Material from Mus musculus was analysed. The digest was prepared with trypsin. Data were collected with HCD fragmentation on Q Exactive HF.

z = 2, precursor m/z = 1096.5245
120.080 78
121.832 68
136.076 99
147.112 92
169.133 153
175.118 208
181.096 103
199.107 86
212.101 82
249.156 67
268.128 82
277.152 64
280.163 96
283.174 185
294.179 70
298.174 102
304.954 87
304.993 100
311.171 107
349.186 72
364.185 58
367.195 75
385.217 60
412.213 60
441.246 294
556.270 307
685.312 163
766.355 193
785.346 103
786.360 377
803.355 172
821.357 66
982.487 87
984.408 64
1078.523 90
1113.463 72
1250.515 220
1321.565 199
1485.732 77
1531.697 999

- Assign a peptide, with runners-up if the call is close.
  #1 LYSPTVPLAHEYSVESEDR [99%]

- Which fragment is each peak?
  136.076 -> immonium Y, 175.118 -> y1, 181.096 -> int(PT-H2O), 199.107 -> int(PT), 249.156 -> a2, 277.152 -> b2, 280.163 -> int(PTV-H2O), 298.174 -> int(PTV), 364.185 -> b3, 766.355 -> y13++, 803.355 -> y7-H2O, 821.357 -> y7, 984.408 -> y8, 1113.463 -> y9, 1250.515 -> y10, 1321.565 -> y11, 1531.697 -> y13

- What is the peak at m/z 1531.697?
  The ion at m/z 1531.697 is y13, corresponding to the last 13 residues (PLAHEYSVESEDR), charge 1+.